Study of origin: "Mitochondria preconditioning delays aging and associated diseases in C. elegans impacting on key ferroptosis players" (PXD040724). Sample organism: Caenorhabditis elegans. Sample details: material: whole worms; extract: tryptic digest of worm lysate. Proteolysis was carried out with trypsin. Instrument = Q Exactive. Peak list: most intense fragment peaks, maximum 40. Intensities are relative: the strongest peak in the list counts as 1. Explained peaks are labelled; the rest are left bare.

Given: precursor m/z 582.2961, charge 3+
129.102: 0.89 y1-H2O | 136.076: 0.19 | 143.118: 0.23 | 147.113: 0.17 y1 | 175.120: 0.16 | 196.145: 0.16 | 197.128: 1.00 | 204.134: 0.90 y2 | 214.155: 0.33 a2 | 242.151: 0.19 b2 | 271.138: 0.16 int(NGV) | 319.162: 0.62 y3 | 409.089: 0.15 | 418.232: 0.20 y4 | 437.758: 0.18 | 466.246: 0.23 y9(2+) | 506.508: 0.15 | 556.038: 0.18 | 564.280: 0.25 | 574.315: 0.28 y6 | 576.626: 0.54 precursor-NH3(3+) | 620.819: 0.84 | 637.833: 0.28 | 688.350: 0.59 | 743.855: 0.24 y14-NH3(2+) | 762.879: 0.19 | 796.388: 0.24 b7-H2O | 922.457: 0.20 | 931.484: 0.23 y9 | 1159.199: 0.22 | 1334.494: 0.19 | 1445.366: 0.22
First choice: QIETNLDDKNGVVDGK, probability 0.99
Mods: none | Monoisotopic mass: 1743.8639 Da | Matched intensity: 49% | Bonds covered: 7 of 15 | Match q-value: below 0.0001 | From protein: Up-regulated in Daf-2 domain-containing protein (pud-2.1, G5EBF3) | Residues: 80-95 | Species: Caenorhabditis elegans | Order taken from the database: Q1-I2, E3-D7, D8-N10, G11-V12